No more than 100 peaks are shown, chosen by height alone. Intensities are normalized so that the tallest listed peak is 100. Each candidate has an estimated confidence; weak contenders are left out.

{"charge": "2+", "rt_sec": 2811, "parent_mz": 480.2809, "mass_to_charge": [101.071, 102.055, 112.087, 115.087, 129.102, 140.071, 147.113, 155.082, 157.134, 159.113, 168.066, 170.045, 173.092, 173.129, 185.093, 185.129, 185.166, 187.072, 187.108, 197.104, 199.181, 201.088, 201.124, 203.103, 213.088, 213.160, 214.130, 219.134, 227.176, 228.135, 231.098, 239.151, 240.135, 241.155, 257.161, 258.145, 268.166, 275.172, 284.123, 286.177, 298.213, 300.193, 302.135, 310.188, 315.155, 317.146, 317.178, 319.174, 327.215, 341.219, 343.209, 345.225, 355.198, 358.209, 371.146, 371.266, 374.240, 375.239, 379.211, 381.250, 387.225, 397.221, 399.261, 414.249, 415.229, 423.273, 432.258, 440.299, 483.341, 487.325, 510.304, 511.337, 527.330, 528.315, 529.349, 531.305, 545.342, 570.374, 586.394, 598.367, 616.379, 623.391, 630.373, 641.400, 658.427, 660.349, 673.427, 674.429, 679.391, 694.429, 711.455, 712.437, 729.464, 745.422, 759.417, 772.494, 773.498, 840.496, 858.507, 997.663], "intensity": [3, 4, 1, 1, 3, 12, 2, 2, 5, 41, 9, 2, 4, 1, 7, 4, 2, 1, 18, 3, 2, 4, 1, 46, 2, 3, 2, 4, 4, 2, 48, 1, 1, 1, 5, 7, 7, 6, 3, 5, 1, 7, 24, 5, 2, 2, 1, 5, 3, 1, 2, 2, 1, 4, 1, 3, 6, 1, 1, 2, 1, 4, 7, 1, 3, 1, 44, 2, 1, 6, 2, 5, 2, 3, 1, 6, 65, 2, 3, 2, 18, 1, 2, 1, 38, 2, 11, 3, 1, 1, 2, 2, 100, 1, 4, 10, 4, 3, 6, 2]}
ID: TEALLGRSI
Assignment confidence: 99%
Calculated monoisotopic mass: 958.5447 Da; Precursor mass error: +2.6 ppm; Matched intensity: 60%; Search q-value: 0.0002; From protein: Proton-coupled zinc antiporter SLC30A9, mitochondrial (SLC30A9, Q6PML9); Species: Homo sapiens; Stretches of unproven order: S8-I9
What each peak is:
102.055  immonium E
112.087  immonium R-NH3
157.134  internal AL-CO
173.092  internal EA-CO
185.129  internal AL
199.181  internal LL-CO
201.088  internal EA
201.124  y2-H2O
203.103  a2
213.088  b2-H2O
214.130  internal GR
219.134  y2
227.176  internal LL
231.098  b2
284.123  b3-H2O
298.213  internal ALL
302.135  b3
327.215  internal LGR
358.209  y3-NH3
375.239  y3
414.249  y4-H2O
415.229  y4-NH3
432.258  y4
440.299  internal LLGR
527.330  y5-H2O
528.315  y5-NH3
545.342  y5
641.400  y6-NH3
658.427  y6
711.455  y7-H2O
712.437  y7-NH3
729.464  y7
840.496  y8-H2O
858.507  y8

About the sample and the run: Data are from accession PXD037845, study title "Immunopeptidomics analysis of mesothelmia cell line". Species sampled: Homo sapiens. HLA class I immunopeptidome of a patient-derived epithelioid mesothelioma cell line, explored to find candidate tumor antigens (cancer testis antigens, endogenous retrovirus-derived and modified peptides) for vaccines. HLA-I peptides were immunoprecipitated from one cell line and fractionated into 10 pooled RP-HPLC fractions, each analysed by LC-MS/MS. The peptides were analyzed without enzymatic digestion. Data acquired on Orbitrap Fusion.